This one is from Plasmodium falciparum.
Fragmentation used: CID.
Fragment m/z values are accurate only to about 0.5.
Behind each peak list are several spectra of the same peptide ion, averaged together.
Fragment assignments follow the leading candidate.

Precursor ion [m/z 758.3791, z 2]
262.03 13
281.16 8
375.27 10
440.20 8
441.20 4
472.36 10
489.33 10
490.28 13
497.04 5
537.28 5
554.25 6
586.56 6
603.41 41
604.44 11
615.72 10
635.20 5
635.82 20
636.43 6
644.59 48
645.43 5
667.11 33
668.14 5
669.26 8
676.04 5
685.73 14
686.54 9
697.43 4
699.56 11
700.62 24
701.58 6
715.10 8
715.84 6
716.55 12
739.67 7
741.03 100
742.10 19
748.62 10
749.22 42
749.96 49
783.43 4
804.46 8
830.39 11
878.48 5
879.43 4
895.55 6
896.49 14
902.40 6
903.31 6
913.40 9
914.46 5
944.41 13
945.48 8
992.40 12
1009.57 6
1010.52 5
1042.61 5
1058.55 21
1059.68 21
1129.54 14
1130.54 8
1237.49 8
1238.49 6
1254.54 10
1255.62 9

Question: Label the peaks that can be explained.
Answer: 262.03 y2 +SR | 375.27 y3 +I | 489.33 y4 +N | 603.41 y5 +N | 716.55 y6 +I | 830.39 y7 +N | 944.41 y8 +N | 1058.55 y9 +N | 1129.54 y10 +A | 615.72 y11^2 +T | 644.59 y12^2 +G | 913.40 b9 | 1254.54 b12 +NNI | 472.36 y4-17 | 440.20 b5-18 | 554.25 b6-18 | 669.26 b7-17 | 783.43 b8-17 | 895.55 b9-18 | 896.49 b9-17 | 1009.57 b10-18 | 1237.49 b12-17 | 749.22 precursor-18^2 | 604.44 y5 M+1 | 914.46 b9 M+1 | 945.48 y8 M+1 | 1130.54 y10 M+1 | 1238.49 b12-17 M+1 | 1255.62 b12 M+1

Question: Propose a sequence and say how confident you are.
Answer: DLGTANNNINNISR
Estimated confidence: 99%

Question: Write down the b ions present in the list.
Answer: b9 and b12.

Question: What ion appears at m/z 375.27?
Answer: The peak at m/z 375.27 belongs to y3, i.e. the last 3 residues (ISR), charge 1+.

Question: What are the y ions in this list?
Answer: y2, y3, y4, y5, y6, y7, y8, y9, y10, y11 and y12.